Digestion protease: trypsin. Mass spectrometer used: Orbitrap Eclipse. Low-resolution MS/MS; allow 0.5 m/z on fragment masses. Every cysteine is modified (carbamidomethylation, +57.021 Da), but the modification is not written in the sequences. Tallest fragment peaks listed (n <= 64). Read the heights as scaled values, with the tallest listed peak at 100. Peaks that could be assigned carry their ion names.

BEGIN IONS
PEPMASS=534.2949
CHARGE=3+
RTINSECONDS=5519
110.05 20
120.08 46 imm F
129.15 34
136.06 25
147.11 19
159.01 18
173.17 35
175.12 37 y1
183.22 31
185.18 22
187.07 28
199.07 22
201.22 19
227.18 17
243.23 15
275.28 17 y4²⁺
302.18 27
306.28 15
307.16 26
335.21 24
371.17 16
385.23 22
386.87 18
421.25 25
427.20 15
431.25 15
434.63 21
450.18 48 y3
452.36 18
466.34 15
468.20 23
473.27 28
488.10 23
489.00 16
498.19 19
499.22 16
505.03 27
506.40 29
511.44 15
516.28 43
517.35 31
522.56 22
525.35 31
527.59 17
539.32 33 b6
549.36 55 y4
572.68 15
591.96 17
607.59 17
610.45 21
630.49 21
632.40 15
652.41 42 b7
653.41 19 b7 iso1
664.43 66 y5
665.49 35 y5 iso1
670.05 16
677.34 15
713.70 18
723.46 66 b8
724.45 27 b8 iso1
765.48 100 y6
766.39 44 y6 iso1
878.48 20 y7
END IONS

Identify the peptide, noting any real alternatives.
  APGIAEIAITDVFQR: 99%

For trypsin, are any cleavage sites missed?
Count: 0.

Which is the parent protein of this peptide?
Peptidase M76 family protein (TGME49_257110, S8F3L5), residues 570 to 584.